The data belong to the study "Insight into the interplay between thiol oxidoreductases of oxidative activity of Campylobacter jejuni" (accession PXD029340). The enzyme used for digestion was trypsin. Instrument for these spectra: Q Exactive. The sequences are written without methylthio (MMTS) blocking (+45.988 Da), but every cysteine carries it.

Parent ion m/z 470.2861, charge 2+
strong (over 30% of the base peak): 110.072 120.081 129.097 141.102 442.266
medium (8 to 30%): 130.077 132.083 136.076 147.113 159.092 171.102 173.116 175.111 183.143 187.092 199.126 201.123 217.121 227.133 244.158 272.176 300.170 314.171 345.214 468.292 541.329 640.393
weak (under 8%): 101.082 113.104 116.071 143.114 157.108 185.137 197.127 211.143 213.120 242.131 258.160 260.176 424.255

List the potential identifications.
LWVVPPTK
Confidence: confident
Other possibilities: none close

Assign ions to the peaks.
mz,ion
147.113,y(1)
159.092,Imm-W
272.176,a(2)
300.170,b(2)
345.214,y(3)
424.255,y(4)-H2O
442.266,y(4)
541.329,y(5)

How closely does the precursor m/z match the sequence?
From the calculated m/z, 470.2867, an error of -1.4 ppm follows.

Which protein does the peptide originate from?
Aconitate hydratase B (F2N06_04980, A0A698FLH0), residues 725 to 732; the same sequence is also encoded elsewhere (other genes: 52).

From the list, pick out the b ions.
b2.

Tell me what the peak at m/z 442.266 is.
What appears at m/z 442.266 is y(4), namely the last 4 residues (PPTK), charge 1+.